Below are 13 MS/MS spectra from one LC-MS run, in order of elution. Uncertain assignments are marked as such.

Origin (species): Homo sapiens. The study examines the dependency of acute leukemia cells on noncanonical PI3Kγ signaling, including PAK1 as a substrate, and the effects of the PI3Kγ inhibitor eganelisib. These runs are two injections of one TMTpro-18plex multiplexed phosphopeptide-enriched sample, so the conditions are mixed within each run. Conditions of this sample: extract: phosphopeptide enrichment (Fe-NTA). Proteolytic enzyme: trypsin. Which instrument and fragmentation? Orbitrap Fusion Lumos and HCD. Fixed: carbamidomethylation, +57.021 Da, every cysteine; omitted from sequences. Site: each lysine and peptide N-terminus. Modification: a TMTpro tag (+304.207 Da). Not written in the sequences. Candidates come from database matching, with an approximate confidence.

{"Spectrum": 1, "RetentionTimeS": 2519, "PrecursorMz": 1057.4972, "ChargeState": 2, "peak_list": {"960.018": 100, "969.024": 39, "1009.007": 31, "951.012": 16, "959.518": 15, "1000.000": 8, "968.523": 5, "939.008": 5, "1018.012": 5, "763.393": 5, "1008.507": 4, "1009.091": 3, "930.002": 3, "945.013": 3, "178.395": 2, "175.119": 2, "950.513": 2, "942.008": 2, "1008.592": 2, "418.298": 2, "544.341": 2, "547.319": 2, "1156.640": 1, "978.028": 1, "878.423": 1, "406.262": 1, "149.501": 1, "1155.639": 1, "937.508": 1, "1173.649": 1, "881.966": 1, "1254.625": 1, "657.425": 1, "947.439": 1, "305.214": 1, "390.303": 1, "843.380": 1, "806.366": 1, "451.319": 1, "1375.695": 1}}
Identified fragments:
mz,ion
175.12,y1+ +R
547.32,y5+
763.39,y7+ +SE
878.42,y8+ +D
418.30,b1+ +L
947.44,y9-H3PO4+
544.34,b3-H3PO4+
657.43,b4-H3PO4+
390.30,a1+
1008.51,prec-H3PO4++
305.21,intact tag
Call: LGS(ph)LSARS(ph)DSEATISR (prob. 70%); alternatively LGS(ph)LS(ph)ARSDSEATISR (prob. 10%); alternatively LGSLS(ph)ARS(ph)DSEATISR (prob. 5%); alternatively anything else (prob. 15%)
Taxon: Homo sapiens
Precursor neutral mass: 2112.980 Da

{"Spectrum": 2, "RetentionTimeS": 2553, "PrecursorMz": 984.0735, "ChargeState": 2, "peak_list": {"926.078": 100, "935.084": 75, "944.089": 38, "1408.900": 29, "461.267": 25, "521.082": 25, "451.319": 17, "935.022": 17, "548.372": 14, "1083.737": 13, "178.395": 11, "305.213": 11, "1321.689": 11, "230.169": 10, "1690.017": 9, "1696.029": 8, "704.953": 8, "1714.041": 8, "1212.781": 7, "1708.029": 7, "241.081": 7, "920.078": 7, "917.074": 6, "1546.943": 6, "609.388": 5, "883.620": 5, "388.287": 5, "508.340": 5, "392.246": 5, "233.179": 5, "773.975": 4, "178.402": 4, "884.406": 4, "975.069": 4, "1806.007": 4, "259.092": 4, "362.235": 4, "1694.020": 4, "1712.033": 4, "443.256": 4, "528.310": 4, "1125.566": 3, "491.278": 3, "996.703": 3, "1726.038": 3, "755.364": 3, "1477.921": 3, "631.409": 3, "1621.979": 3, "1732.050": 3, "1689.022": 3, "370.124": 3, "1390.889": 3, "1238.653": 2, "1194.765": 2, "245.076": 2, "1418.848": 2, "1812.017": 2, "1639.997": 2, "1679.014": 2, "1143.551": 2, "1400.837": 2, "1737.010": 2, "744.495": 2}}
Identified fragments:
mz,ion
451.32,y1+ +K
883.62,y2+ +K
996.70,y3+ +L
1083.74,y4+ +S
1212.78,y5+ +E
1408.90,y7+ +PV
704.95,y7++
392.25,b1+ +S
755.36,b4+ +S(ph)PV
884.41,b5+ +E
1194.77,y5-H2O+
1390.89,y7-H2O+
1477.92,y8-H3PO4+
461.27,b2-H3PO4+
1418.85,b8-H3PO4+
935.08,prec-H3PO4++
975.07,prec-H2O++
305.21,intact tag
Call: SS(ph)PVESLKK (prob. 99%)
Formula: C66[13C]21H151N14[15N]6O27P
Monoisotopic mass: 1966.1322 Da
Matched intensity: 37%
Taxon: Homo sapiens
Precursor neutral mass: 1966.132 Da

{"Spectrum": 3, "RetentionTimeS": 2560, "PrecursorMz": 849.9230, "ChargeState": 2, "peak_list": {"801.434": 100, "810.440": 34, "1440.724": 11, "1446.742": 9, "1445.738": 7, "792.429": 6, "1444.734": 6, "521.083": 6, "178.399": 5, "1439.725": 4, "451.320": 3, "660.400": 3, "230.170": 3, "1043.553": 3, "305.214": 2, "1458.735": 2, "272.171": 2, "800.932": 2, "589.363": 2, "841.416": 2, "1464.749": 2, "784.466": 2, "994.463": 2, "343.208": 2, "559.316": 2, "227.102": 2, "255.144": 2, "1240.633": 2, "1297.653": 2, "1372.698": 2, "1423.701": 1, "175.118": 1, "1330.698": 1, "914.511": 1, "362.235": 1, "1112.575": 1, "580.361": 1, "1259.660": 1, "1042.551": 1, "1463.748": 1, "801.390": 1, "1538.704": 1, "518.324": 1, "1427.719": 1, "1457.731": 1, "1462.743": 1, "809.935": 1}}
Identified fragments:
mz,ion
175.12,y1+ +R
272.17,y2+ +P
343.21,y3+ +A
784.47,y8+
1042.55,y10+ +EE
362.24,b1+ +G
255.14,y2-NH3+
559.32,b4-H3PO4+
800.93,prec-H3PO4++
305.21,intact tag
Call: GGAS(ph)EEALSAVAPR (prob. 90%)
Formula: C62[13C]7H117N18[15N]2O27P
Monoisotopic mass: 1697.8310 Da
Matched intensity: 7%
Taxon: Homo sapiens
Precursor neutral mass: 1697.831 Da

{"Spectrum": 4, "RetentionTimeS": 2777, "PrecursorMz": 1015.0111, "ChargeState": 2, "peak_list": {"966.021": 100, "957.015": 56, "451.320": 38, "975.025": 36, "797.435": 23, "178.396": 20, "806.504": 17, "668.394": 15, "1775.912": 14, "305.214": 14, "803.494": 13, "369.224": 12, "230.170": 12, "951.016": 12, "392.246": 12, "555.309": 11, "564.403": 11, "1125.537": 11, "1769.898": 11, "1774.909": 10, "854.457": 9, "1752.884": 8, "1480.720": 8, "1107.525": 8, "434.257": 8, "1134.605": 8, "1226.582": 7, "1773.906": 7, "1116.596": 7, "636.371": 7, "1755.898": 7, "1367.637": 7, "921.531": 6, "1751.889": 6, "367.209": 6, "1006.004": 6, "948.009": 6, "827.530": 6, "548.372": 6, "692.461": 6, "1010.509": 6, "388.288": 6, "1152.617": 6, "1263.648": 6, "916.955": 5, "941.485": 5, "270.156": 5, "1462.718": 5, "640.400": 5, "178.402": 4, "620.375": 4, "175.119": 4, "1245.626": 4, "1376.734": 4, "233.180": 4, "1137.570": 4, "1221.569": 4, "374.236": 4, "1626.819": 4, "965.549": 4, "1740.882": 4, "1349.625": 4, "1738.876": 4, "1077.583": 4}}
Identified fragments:
mz,ion
451.32,y1+ +K
564.40,y2+ +L
692.46,y3+ +Q
806.50,y4+ +N
921.53,y5+ +D
392.25,b1+ +S
555.31,b2+ +Y
668.39,b3+ +L
797.44,b4+ +E
854.46,b5+ +G
941.49,b6+ +S
1077.58,y7-H3PO4+
1134.61,y8-H3PO4+
1263.65,y9-H3PO4+
1376.73,y10-H3PO4+
1010.51,b7-H3PO4+
1125.54,b8-H3PO4+
1367.64,b10-H3PO4+
1480.72,b11-H3PO4+
640.40,a3+
966.02,prec-H3PO4++
1006.00,prec-H2O++
305.21,intact tag
Call: SYLEGSS(ph)DNQLK (prob. 95%)
Formula: C72[13C]14H140N17[15N]4O32P
Monoisotopic mass: 2028.0062 Da
Matched intensity: 48%
Taxon: Homo sapiens
Precursor neutral mass: 2028.008 Da

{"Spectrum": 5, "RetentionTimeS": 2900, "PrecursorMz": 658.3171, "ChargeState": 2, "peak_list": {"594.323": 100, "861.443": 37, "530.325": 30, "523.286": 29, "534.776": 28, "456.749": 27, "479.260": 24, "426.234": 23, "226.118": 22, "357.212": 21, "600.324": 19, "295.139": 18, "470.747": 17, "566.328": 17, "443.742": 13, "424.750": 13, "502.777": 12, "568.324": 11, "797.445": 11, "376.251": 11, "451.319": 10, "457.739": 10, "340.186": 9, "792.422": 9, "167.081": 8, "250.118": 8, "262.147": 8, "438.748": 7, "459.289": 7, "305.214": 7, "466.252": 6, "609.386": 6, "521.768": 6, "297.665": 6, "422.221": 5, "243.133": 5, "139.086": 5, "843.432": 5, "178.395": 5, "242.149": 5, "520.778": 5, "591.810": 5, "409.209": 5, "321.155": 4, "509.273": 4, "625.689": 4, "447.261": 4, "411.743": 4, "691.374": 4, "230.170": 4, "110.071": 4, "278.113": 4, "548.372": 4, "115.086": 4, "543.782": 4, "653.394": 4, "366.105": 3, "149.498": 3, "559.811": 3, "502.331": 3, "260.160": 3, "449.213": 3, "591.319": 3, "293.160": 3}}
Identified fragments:
mz,ion
260.16,y2+ +QI
357.21,y3+ +P
376.25,b1+ +A
523.29,b2+ +M(ox)
594.32,b3+ +A
691.37,b4+ +P
792.42,b5+ +T
242.15,y2-H2O+
243.13,y2-NH3+
340.19,y3-NH3+
426.23,y4-H3PO4+
459.29,b2-CH4SO+
530.33,b3-CH4SO+
861.44,b6-H3PO4+
566.33,a3+
366.11,int(PTS(ph))
305.21,intact tag
Call: AM(ox)APTS(ph)PQI (prob. 99%)
Formula: C47[13C]7H92N11[15N]2O20PS
Monoisotopic mass: 1314.6215 Da
Matched intensity: 45%
Taxon: Homo sapiens
Precursor neutral mass: 1314.620 Da

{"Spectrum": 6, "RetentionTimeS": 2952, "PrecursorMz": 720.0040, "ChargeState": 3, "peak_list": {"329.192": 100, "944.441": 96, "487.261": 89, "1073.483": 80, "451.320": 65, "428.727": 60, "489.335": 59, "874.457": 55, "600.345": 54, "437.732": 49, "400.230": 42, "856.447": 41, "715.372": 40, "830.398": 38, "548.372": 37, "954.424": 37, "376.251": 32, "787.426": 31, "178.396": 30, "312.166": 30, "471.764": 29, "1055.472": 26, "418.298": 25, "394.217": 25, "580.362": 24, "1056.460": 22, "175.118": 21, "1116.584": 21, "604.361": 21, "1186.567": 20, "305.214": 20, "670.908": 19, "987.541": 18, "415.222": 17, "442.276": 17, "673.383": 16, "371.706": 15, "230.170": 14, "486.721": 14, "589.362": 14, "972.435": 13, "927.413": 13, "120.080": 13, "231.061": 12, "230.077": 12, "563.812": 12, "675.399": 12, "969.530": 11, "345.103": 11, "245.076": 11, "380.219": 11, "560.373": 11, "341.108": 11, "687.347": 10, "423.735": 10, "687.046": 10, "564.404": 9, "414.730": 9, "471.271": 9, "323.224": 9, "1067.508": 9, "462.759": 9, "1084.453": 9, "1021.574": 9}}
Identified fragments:
mz,ion
175.12,y1+ +R
329.19,y3+ +PG
400.23,y4+ +A
487.26,y5+ +S
600.35,y6+ +L
715.37,y7+ +D
830.40,y8+ +D
944.44,y9+ +N
1073.48,y10+ +E
1186.57,y11+ +L
376.25,b1+ +A
489.34,b2+ +L
604.36,b3+ +D
972.44,b6+ +S(ph)NS
312.17,y3-NH3+
927.41,y9-NH3+
1055.47,y10-H2O+
1056.46,y10-NH3+
673.38,b4-H3PO4+
787.43,b5-H3PO4+
874.46,b6-H3PO4+
954.42,b6-H2O+
987.54,b7-H3PO4+
1067.51,b7-H2O+
1116.58,b8-H3PO4+
687.35,prec-H3PO4+++
230.08,int(ND)
231.06,int(DD)
345.10,int(NDD)
305.21,intact tag
Call: ALDS(ph)NSLENDDLSAPGR (prob. 99%)
Formula: C79[13C]7H142N23[15N]2O37P
Monoisotopic mass: 2156.9912 Da
Matched intensity: 61%
Taxon: Homo sapiens
Precursor neutral mass: 2156.990 Da

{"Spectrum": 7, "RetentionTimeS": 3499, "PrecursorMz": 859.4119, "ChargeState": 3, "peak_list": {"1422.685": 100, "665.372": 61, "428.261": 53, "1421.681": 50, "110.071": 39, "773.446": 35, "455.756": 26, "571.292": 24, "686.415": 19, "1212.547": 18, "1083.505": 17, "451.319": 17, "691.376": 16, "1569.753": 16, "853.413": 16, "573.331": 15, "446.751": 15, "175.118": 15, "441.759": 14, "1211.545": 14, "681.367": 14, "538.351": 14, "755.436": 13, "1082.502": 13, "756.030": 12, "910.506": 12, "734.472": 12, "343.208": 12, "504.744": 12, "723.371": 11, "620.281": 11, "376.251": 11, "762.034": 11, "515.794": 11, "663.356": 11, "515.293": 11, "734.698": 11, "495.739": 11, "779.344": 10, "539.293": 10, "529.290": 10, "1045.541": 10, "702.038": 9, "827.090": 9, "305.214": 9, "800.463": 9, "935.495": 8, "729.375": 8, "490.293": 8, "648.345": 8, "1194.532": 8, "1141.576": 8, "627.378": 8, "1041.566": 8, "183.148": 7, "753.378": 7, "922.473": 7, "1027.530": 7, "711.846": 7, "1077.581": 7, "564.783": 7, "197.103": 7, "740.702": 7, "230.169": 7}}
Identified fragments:
mz,ion
175.12,y1+ +R
343.21,y3+ +PA
665.37,y6+ +PPQ
922.47,y8+ +QE
1082.50,y9+ +C
1211.55,y10+ +E
1421.68,y12+ +PI
853.41,y14++ +HF
376.25,b1+ +A
490.29,b2+ +N
504.74,b6++
648.35,y6-NH3+
573.33,b3-H3PO4+
686.42,b4-H3PO4+
773.45,b5-H3PO4+
910.51,b6-H3PO4+
455.76,b6-H3PO4++
495.74,b6-H2O++
529.29,b7-H3PO4++
110.07,imm(H)
305.21,intact tag
1083.51,y9+ iso1
1212.55,y10+ iso1
Call: ANT(ph)LSHFPIECQEPPQPAR (prob. 85%); alternatively ANTLS(ph)HFPIECQEPPQPAR (prob. 15%)
Formula: C103[13C]7H172N29[15N]2O36PS
Monoisotopic mass: 2575.2215 Da
Matched intensity: 44%
Taxon: Homo sapiens
Precursor neutral mass: 2575.214 Da

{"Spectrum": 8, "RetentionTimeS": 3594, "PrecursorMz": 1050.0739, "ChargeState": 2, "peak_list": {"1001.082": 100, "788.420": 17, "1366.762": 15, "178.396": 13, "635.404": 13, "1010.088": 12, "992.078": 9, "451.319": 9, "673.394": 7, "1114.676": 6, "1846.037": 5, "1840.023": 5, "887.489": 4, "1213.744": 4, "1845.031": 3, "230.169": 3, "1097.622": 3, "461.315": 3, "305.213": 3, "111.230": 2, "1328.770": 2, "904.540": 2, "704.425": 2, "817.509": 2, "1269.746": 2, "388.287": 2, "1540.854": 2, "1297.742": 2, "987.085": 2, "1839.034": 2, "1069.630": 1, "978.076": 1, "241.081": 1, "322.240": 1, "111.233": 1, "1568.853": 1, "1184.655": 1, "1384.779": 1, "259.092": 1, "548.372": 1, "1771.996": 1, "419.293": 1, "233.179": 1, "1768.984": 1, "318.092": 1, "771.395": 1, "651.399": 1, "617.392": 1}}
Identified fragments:
mz,ion
451.32,y1+ +K
635.40,y3+ +PS
771.40,y11++
461.32,b1+ +R
673.39,b3+ +PD
788.42,b4+ +D
887.49,b5+ +V
1097.62,b7+ +PL
1184.66,b8+ +S
1297.74,b9+ +L
617.39,y3-H2O+
704.43,y4-H3PO4+
817.51,y5-H3PO4+
904.54,y6-H3PO4+
1114.68,y8-H3PO4+
1213.74,y9-H3PO4+
1328.77,y10-H3PO4+
1540.85,y12-H3PO4+
1366.76,b10-H3PO4+
1069.63,a7+
1269.75,a9+
1001.08,prec-H3PO4++
305.21,intact tag
Call: RPDDVPLSLS(ph)PSK (prob. 98%)
Formula: C77[13C]14H154N19[15N]4O30P
Monoisotopic mass: 2098.1321 Da
Matched intensity: 73%
Taxon: Homo sapiens
Precursor neutral mass: 2098.133 Da

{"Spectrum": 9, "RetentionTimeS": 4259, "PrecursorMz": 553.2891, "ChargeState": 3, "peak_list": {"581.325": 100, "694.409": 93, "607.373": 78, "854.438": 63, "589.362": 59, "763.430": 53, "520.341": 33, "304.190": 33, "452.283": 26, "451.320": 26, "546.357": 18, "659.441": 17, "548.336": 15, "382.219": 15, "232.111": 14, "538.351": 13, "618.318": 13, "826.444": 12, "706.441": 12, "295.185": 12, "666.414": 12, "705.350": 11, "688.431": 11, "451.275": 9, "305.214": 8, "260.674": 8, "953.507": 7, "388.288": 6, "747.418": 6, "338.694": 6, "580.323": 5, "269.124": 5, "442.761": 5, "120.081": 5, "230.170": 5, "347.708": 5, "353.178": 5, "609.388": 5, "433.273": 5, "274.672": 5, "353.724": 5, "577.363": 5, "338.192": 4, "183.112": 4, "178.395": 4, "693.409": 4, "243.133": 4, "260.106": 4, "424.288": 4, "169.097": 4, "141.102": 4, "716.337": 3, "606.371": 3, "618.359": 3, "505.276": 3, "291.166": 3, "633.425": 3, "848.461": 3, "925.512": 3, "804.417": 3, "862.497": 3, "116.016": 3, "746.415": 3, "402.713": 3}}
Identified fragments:
mz,ion
451.32,y1+ +K
618.32,y2+ +S(ph)
705.35,y3+ +S
353.18,y3++
804.42,y4+ +V
402.71,y4++
452.28,b1+ +F
581.33,b2+ +E
694.41,b3+ +I
854.44,b4+ +C
953.51,b5+ +V
520.34,y2-H3PO4+
260.67,y2-H3PO4++
607.37,y3-H3PO4+
304.19,y3-H3PO4++
706.44,y4-H3PO4+
353.72,y4-H3PO4++
424.29,a1+
666.41,a3+
826.44,a4+
925.51,a5+
232.11,int(CV-CO)
243.13,int(EI)
260.11,int(CV)
120.08,imm(F)
305.21,intact tag
Call: FEICVSS(ph)K (prob. 95%)
Formula: C58[13C]14H119N12[15N]4O23PS
Monoisotopic mass: 1656.8443 Da
Matched intensity: 63%
Taxon: Homo sapiens
Precursor neutral mass: 1656.845 Da

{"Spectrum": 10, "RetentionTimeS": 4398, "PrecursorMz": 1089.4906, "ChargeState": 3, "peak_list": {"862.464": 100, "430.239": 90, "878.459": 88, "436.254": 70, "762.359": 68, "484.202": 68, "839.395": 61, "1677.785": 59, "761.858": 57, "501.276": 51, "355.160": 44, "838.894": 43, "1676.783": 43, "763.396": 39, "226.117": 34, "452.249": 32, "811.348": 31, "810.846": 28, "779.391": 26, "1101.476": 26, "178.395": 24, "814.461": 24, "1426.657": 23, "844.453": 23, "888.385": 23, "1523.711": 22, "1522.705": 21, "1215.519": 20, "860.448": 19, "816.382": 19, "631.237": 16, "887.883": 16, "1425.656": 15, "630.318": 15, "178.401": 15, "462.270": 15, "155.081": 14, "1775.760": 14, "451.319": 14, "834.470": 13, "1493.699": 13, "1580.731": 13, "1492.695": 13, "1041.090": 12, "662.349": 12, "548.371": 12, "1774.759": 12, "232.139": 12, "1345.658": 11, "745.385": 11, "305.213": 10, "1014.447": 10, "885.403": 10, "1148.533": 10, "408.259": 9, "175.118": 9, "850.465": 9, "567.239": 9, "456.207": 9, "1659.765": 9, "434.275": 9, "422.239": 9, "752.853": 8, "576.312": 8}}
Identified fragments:
mz,ion
175.12,y1+ +R
232.14,y2+ +G
430.24,y4+ +PT
501.28,y5+ +A
630.32,y6+ +E
816.38,y8+ +GE
810.85,y15++
1774.76,y17+ +PG
887.88,y17++
436.25,b1+ +M
662.35,b3+ +PE
763.40,b4+ +T
862.46,b5+ +V
1345.66,b9+
1492.70,b10+ +M(ox)
885.40,y9-H3PO4+
1014.45,y10-H3PO4+
1101.48,y11-H3PO4+
1215.52,y12-H3PO4+
1425.66,y14-H3PO4+
1522.71,y15-H3PO4+
761.86,y15-H3PO4++
1676.78,y17-H3PO4+
838.89,y17-H3PO4++
745.39,b4-H2O+
844.45,b5-H2O+
408.26,a1+
834.47,a5+
155.08,int(PG)
226.12,int(PQ)
355.16,int(PQE)
422.24,int(PPLN)
462.27,int(PGPPL)
484.20,int(PQEE)
576.31,int(PGPPLN)
631.24,int(PQEEM(ox))
305.21,intact tag
762.36,y15-H3PO4++ iso1
811.35,y15++ iso1
839.40,y17-H3PO4++ iso1
888.39,y17++ iso1
1426.66,y14-H3PO4+ iso1
1493.70,b10+ iso1
1523.71,y15-H3PO4+ iso1
1677.79,y17-H3PO4+ iso1
1775.76,y17+ iso1
Call: MPETVPQEEM(ox)PGPPLNSES(ph)GEEAPTGR (prob. 95%)
Formula: C127[13C]7H214N33[15N]2O53PS2
Monoisotopic mass: 3265.4481 Da
Matched intensity: 80%
Taxon: Homo sapiens
Precursor neutral mass: 3265.450 Da

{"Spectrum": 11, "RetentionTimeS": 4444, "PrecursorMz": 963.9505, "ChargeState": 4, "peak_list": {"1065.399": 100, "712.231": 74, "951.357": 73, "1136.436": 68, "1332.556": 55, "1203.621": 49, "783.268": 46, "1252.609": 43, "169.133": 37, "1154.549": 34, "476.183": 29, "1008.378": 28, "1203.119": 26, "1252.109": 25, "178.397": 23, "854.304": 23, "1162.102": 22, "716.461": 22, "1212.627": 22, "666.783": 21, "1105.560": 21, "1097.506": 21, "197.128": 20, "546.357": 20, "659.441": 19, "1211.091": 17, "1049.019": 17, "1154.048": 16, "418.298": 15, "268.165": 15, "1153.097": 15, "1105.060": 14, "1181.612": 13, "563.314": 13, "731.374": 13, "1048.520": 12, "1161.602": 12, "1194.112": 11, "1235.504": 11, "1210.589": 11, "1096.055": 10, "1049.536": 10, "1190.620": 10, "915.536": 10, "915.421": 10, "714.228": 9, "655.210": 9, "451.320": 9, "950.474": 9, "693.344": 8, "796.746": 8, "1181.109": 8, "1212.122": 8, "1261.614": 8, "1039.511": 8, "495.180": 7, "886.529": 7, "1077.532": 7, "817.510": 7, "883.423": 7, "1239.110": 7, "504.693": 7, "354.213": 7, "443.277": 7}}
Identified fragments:
mz,ion
495.18,y3+ +CCR
655.21,y4+ +C
712.23,y5+ +G
783.27,y6+ +A
854.30,y7+ +A
951.36,y8+ +P
476.18,y8++
1008.38,y9+ +G
504.69,y9++
1065.40,y10+ +G
1136.44,y11+ +A
1235.50,y12+ +V
1332.56,y13+ +P
666.78,y13++
418.30,b1+ +L
546.36,b2+ +Q
659.44,b3+ +L
716.46,b4+ +G
817.51,b5+ +T
1097.51,b18++
1154.05,b19++ +L
1210.59,b20++ +L
886.53,b6-H3PO4+
1048.52,b18-H3PO4++
1105.06,b19-H3PO4++
1161.60,b20-H3PO4++
1212.12,b21-H3PO4++
1252.11,b21-H2O++
1252.61,b21-NH3++
169.13,int(PV-CO)
197.13,int(PV)
268.17,int(PVA)
1049.02,b18-H3PO4++ iso1
1105.56,b19-H3PO4++ iso1
1154.55,b19++ iso1
1162.10,b20-H3PO4++ iso1
1211.09,b20++ iso1
1212.63,b21-H3PO4++ iso1
Call: LQLGTS(ph)QEGQGQTASHGELLTPVAGGPAAGCCCR (prob. 85%); alternatively LQLGTSQEGQGQTAS(ph)HGELLTPVAGGPAAGCCCR (prob. 10%)
Formula: C148[13C]7H256N47[15N]2O57PS3
Monoisotopic mass: 3851.7715 Da
Matched intensity: 76%
Taxon: Homo sapiens
Precursor neutral mass: 3851.773 Da

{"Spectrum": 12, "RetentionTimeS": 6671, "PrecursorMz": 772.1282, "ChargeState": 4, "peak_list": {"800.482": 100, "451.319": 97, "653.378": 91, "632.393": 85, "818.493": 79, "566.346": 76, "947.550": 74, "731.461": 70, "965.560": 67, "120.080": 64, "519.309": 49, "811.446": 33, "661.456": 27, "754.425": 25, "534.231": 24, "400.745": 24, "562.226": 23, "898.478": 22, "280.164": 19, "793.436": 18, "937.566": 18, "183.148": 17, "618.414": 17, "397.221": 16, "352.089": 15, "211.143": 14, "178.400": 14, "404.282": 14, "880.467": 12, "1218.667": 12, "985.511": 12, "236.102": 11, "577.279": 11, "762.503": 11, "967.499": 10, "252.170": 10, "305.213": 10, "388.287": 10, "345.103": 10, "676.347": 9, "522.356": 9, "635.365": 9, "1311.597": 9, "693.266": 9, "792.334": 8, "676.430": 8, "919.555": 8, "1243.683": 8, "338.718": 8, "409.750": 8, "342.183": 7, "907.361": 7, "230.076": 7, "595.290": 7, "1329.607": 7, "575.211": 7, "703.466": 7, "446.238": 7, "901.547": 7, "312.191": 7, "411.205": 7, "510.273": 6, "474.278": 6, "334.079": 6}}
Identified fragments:
mz,ion
451.32,y1+ +K
566.35,y2+ +D
653.38,y3+ +S
754.43,y4+ +T
811.45,y5+ +G
898.48,y6+ +S
985.51,y7+ +S
1329.61,y10+ +DND
404.28,b1+ +V
519.31,b2+ +D
632.39,b3+ +L
731.46,b4+ +V
818.49,b5+ +S
965.56,b6+ +F
635.37,y3-H2O+
793.44,y5-H2O+
397.22,y5-H2O++
880.47,y6-H2O+
967.50,y7-H2O+
1311.60,y10-H2O+
800.48,b5-H2O+
947.55,b6-H2O+
1218.67,b9-H3PO4+
703.47,a4+
937.57,a6+
183.15,int(PI-CO)
211.14,int(PI)
230.08,int(DN)
334.08,int(PSS(ph)-H2O)
342.18,int(PIM)
345.10,int(DND)
352.09,int(PSS(ph))
562.23,int(PSS(ph)PI)
693.27,int(PSS(ph)PIM)
120.08,imm(F)
305.21,intact tag
Call: VDLVSFPSS(ph)PIMVDNDSSGTSDK (prob. 80%); alternatively VDLVSFPS(ph)SPIMVDNDSSGTSDK (prob. 15%)
Taxon: Homo sapiens
Precursor neutral mass: 3084.484 Da

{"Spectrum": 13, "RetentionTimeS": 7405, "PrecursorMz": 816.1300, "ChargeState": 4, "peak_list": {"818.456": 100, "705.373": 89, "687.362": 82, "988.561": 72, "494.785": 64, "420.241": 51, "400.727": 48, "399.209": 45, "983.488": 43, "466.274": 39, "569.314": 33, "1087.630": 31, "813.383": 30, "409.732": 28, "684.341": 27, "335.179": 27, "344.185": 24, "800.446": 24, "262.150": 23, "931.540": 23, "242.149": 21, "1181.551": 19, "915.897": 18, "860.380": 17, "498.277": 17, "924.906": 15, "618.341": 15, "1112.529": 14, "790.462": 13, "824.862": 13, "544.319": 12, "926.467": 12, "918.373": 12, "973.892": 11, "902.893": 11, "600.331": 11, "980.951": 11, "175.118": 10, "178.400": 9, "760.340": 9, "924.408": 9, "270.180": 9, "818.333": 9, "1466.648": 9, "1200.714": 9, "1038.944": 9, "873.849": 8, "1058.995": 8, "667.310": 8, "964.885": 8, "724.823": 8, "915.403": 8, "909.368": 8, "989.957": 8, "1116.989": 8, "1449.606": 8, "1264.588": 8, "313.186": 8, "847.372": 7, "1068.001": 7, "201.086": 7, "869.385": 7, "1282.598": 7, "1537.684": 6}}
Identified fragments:
mz,ion
175.12,y1+ +R
262.15,y2+ +S
399.21,y3+ +H
498.28,y4+ +V
569.31,y5+ +A
684.34,y6+ +D
813.38,y7+ +E
926.47,y8+ +L
983.49,y9+ +G
1112.53,y10+ +E
420.24,b1+ +D
618.34,b3+ +PT
705.37,b4+ +S
818.46,b5+ +L
931.54,b6+ +L
988.56,b7+ +G
1087.63,b8+ +V
1200.71,b9+ +L
667.31,y6-NH3+
1181.55,y11-H3PO4+
1282.60,y12-H3PO4+
1449.61,y13-H3PO4+
818.33,y15-H3PO4++
918.37,y17-H3PO4++
1038.94,y19-H3PO4++
1116.99,y21-H3PO4++
600.33,b3-H2O+
687.36,b4-H2O+
800.45,b5-H2O+
790.46,a5+
201.09,int(AE)
242.15,int(LQ)
270.18,int(LGV)
313.19,int(LQA)
Call: DPTSLLGVLQAEADS(ph)TS(ph)EGLEDAVHSR (prob. 90%); alternatively DPTSLLGVLQAEADST(ph)S(ph)EGLEDAVHSR (prob. 5%)
Formula: C124[13C]7H216N34[15N]2O56P2
Monoisotopic mass: 3260.4812 Da
Matched intensity: 66%
Taxon: Homo sapiens
Precursor neutral mass: 3260.491 Da